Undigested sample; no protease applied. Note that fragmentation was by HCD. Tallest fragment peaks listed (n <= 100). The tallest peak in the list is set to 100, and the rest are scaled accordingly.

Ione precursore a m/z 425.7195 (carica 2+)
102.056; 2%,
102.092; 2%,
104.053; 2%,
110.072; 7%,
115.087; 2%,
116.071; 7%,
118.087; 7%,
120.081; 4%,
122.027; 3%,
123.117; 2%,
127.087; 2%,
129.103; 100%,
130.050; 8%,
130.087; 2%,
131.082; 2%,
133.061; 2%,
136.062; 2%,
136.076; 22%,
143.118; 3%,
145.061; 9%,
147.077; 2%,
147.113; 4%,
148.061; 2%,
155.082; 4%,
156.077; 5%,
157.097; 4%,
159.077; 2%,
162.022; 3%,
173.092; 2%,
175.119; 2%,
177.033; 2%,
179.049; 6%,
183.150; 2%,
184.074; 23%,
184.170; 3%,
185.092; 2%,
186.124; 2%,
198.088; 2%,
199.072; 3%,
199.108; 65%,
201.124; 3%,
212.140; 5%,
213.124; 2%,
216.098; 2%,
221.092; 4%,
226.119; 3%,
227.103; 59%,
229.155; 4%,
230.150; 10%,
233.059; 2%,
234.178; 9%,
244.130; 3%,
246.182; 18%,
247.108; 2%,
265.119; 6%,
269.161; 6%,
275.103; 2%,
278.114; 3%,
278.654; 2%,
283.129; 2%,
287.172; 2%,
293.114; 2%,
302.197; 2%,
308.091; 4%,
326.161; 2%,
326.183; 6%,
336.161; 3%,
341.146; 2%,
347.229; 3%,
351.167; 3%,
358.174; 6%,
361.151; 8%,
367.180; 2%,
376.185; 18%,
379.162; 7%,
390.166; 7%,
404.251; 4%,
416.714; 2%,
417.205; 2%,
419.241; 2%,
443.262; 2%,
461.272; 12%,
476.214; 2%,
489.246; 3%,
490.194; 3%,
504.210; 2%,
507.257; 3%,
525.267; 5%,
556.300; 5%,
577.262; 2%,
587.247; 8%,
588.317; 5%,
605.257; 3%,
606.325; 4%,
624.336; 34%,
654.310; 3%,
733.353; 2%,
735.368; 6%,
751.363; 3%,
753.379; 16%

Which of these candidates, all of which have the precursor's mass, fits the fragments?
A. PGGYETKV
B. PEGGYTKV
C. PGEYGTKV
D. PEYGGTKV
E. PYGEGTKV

Selected: D, PEYGGTKV. A count of matched b and y ions gives 9 for A, 11 for B, 10 for C, 13 for D and 9 for E.

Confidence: confident
Peaks accounted for: a2 = 199.108, b2 = 227.103, y6 = 624.336, immonium Y = 136.076, y2 = 246.182, y7 = 753.379, y5 = 461.272, internal TK = 230.150, b6-H2O = 587.247, internal YGGT = 379.162, b3 = 390.166, y1 = 118.087, internal GTK-H2O = 269.161, b7-H2O++ = 358.174, internal EY-CO = 265.119, y7-H2O = 735.368, internal TK-H2O = 212.140, internal YG = 221.092, y4 = 404.251, y6-H2O = 606.325, y2-NH3 = 229.155, y3 = 347.229, internal YGG = 278.114, b6 = 605.257, internal GGT-H2O = 198.088, b7 = 733.353, internal GT-CO = 131.082, immonium E = 102.056, internal GT = 159.077, y5-H2O = 443.262, internal GTK = 287.172, internal GGT = 216.098, precursor-NH3++ = 417.205, precursor-H2O++ = 416.714, internal EY = 293.114, b5 = 504.210, b7++ = 367.180, a6 = 577.262, a5 = 476.214, internal EY-H2O = 275.103